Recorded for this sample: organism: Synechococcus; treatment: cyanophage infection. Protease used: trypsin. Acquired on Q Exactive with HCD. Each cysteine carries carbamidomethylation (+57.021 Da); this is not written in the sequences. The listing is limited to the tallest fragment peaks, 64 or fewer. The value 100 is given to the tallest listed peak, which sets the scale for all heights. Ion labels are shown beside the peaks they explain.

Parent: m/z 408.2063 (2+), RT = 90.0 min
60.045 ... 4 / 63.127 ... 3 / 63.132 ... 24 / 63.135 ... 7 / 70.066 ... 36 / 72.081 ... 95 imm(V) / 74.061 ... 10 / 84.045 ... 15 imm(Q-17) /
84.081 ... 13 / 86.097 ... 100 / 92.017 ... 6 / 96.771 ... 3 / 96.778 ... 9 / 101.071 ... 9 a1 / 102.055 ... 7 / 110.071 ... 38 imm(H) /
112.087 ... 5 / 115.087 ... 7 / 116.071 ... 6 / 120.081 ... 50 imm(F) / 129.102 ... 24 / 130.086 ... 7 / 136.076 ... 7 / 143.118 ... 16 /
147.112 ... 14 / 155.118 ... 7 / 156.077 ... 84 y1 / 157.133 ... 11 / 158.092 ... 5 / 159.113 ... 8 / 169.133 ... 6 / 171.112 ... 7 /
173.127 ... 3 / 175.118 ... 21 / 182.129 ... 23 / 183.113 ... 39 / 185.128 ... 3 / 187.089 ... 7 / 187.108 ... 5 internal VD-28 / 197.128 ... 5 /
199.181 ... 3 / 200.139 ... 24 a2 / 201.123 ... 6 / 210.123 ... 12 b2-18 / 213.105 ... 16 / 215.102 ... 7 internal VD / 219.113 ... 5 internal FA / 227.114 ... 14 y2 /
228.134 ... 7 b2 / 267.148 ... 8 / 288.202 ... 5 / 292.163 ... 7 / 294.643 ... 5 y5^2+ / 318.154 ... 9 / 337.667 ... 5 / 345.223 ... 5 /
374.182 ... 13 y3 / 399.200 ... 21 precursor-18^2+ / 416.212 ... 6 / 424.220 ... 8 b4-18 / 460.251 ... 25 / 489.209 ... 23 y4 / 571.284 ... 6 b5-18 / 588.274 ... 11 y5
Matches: {"QVVDFAH": "95%"}
PTMs: none
Calculated monoisotopic mass: 814.3974 Da
Matched intensity: 45%
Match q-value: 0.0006
Cleavage: one end was not made by the enzyme